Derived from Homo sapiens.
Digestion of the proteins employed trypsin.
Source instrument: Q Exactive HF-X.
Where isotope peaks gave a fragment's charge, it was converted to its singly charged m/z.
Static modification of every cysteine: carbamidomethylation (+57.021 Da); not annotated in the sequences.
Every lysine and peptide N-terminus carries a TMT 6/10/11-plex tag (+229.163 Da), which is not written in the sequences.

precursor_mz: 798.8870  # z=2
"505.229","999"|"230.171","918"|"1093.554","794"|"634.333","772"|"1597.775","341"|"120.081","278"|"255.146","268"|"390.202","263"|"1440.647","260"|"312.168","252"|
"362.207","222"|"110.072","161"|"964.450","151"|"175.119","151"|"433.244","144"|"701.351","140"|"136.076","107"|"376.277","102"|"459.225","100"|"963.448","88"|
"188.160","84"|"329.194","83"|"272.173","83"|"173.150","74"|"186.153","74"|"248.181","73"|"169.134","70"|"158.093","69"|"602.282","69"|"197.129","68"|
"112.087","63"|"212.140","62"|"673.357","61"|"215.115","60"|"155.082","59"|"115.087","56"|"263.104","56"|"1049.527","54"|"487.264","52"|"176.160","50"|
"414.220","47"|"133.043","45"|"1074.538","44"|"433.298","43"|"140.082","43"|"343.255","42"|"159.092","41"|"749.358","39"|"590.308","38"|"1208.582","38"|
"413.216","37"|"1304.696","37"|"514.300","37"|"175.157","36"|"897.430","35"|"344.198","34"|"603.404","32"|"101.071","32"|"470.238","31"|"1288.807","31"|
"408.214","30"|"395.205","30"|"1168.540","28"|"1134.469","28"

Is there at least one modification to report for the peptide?
No reportable modification.

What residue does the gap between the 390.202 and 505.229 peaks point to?
The observed gap, 115.027, agrees with the residue mass of aspartate (D), 115.027.

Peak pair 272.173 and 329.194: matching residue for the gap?
Gap of 57.021 observed, consistent with residue mass 57.021 for glycine (G).

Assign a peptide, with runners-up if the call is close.
CDPVFDFGTGPR (very high)

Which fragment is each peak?
112.087  Imm-R-NH3
120.081  Imm-F
133.043  Imm-C(cam)
155.082  internal GP
158.093  y1-NH3
169.134  internal PV-CO
175.119  y1
197.129  internal PV
230.171  tag ion
255.146  y2-NH3
263.104  internal FD
272.173  y2
312.168  y3-NH3
329.194  y3
344.198  internal PVF
362.207  a1
390.202  b1
413.216  y4-NH3
459.225  internal DPVF
470.238  y5-NH3
487.264  y5
505.229  b2
602.282  b3
634.333  y6
673.357  a4
701.351  b4
749.358  y7
963.448  b6
1074.538  y10-H2O